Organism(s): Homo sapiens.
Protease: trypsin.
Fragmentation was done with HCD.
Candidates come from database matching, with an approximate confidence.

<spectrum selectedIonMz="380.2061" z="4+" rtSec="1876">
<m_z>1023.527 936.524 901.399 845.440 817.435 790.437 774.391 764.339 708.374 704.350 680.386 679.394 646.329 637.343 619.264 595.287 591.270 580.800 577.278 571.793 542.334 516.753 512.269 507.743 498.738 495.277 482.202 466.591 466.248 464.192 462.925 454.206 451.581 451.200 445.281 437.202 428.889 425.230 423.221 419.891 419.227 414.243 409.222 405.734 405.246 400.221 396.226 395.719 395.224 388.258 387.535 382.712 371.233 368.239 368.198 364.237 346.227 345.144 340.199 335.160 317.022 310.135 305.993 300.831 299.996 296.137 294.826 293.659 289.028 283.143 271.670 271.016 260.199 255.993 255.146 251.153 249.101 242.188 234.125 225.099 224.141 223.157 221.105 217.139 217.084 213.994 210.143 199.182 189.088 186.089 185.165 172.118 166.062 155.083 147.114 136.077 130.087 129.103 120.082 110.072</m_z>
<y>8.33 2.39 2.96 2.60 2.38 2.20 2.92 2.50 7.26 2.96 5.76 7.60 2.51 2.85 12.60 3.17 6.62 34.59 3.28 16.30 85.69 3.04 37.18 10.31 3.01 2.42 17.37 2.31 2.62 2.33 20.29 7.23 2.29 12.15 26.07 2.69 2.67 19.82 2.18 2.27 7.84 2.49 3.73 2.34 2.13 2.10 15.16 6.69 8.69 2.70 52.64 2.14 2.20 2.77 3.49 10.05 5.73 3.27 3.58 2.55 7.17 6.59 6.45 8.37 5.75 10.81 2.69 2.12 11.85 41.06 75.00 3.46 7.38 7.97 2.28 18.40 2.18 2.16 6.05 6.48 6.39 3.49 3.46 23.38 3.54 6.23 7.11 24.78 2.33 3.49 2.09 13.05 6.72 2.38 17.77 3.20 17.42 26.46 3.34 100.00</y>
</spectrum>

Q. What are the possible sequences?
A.
1. MLLHSEQHPGQLK	0.99

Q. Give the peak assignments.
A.
110.072 Imm-H
129.103 y1-H2O
130.087 y1-NH3
147.114 y1
155.083 PG internal
186.089 GQ internal
189.088 SE-CO internal
217.084 SE internal
217.139 a2
223.157 LH-CO internal
225.099 HS internal
242.188 y2-H2O
251.153 LH internal
260.199 y2
271.670 y5²⁺
283.143 PGQ internal
340.199 y6²⁺
345.144 SEQ internal
364.237 LLH internal
371.233 y3-NH3
387.535 y10³⁺
388.258 y3
395.719 y7-NH3²⁺
396.226 PGQL internal
425.230 y11³⁺
445.281 y4
462.925 y12³⁺
482.202 HSEQ internal
495.277 b4
512.269 y9²⁺
542.334 y5
571.793 y10-H2O²⁺
580.800 y10²⁺
637.343 y11²⁺
679.394 y6
1023.527 y9

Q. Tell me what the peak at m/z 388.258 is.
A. The ion y3 accounts for m/z 388.258: the last 3 residues (QLK), charge 1+.